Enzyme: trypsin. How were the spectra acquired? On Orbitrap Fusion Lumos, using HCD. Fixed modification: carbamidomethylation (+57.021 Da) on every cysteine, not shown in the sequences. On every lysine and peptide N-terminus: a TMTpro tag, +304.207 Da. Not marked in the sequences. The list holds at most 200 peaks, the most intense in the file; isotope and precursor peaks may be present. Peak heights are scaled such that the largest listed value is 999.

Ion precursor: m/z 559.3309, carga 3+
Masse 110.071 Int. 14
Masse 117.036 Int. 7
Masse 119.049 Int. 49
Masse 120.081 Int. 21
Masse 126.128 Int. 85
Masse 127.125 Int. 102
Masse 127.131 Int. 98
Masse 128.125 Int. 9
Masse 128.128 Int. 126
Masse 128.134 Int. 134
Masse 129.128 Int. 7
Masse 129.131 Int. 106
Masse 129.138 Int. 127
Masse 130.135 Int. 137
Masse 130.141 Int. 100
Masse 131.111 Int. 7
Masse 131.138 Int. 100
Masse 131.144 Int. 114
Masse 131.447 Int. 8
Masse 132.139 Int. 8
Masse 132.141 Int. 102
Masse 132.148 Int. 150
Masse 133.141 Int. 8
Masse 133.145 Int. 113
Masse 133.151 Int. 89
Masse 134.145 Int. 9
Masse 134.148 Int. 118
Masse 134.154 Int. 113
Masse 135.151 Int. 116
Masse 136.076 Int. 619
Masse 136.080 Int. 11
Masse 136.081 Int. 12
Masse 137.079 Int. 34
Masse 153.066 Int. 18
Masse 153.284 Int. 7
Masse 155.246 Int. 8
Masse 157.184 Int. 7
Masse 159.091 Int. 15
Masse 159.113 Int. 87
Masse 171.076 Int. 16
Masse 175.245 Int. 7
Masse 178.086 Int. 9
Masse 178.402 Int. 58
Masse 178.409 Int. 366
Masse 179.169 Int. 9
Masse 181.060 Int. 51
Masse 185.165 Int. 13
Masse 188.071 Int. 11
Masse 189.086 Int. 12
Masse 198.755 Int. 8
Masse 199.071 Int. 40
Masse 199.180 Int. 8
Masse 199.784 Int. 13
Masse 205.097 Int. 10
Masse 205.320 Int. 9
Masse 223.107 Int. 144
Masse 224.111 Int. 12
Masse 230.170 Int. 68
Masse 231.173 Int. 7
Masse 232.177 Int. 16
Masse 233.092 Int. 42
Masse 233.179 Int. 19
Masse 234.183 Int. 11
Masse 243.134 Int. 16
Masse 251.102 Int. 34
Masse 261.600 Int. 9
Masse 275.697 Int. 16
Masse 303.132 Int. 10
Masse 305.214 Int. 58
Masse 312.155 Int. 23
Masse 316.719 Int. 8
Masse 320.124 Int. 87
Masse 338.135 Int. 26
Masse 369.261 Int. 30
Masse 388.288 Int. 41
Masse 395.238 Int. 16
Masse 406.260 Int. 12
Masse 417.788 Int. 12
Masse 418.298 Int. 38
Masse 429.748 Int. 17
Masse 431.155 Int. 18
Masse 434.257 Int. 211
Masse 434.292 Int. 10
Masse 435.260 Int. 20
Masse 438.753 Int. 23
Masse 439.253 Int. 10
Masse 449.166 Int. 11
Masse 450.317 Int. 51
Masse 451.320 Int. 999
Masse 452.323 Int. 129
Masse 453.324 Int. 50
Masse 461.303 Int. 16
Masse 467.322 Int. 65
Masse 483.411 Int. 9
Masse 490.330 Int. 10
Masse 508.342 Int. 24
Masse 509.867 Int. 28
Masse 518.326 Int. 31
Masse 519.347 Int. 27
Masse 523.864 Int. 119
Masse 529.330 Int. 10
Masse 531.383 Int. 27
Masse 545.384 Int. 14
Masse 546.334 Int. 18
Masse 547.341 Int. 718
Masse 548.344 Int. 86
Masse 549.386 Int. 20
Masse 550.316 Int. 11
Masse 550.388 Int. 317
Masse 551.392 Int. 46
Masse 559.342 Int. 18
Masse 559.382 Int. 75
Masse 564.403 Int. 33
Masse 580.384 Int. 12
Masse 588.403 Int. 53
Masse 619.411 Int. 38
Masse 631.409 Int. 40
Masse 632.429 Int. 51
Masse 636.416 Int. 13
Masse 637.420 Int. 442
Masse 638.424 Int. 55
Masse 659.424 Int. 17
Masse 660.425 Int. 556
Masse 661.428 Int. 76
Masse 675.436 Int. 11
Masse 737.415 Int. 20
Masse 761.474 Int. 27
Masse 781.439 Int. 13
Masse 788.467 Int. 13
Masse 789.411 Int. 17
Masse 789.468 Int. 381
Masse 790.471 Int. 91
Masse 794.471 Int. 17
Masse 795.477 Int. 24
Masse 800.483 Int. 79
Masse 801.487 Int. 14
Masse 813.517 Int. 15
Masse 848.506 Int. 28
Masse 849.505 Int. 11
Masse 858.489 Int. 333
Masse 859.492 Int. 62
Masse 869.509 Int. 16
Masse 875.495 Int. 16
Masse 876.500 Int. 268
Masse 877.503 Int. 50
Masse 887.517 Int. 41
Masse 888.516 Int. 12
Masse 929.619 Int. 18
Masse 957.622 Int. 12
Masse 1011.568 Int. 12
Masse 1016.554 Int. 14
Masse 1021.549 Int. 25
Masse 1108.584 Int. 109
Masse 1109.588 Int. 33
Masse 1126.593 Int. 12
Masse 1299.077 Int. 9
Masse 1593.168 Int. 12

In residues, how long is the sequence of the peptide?
Residues: 9.

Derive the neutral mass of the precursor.
The value is 1674.971 Da, the product of (m/z − 1.00728) and 3.

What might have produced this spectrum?
ELIESYSVK (almost certain, 99%)

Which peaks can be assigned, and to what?
ion	m/z
y1	451.320
y2	550.388
y2++	275.697
y3	637.420
y4	800.483
y5	887.517
y6	1016.554
b1	434.257
b2	547.341
b3	660.425
b4	789.468
b5	876.500
b7	1126.593
y1-NH3	434.292
y3-H2O	619.411
y5-H2O	869.509
b2-H2O	529.330
b5-H2O	858.489
b6-H2O	1021.549
b7-H2O	1108.584
a1	406.260
a2	519.347
a3	632.429
a4	761.474
a5	848.506
int. SY-CO	223.107
int. SY-H2O	233.092
int. IE	243.134
int. SY	251.102
int. SYS-H2O	320.124
int. SYS	338.135
imm. Y	136.076
cleaved tag	305.214
reporter ion	126.128
reporter ion	127.125
reporter ion	127.131
reporter ion	128.125
reporter ion	128.128
reporter ion	128.134
reporter ion	129.128
reporter ion	129.131
reporter ion	129.138
reporter ion	130.135
reporter ion	130.141
reporter ion	131.138
reporter ion	131.144
reporter ion	132.139
reporter ion	132.141
reporter ion	132.148
reporter ion	133.141
reporter ion	133.145
reporter ion	133.151
reporter ion	134.145
reporter ion	134.148
reporter ion	134.154
reporter ion	135.151
imm. Y 13C	137.079
int. SY-CO 13C	224.111
b1 13C	435.260
y1 13C	452.323
y1 13C2	453.324
b2 13C	548.344
y2 13C	551.392
y3 13C	638.424
b3 13C	661.428
b4 13C	790.471
y4 13C	801.487
a5 13C	849.505
b5-H2O 13C	859.492
b5 13C	877.503
y5 13C	888.516
b7-H2O 13C	1109.588

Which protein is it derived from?
tRNA (guanine(10)-N(2))-methyltransferase TRMT11 (TRMT11, Q7Z4G4), residues 181 to 189.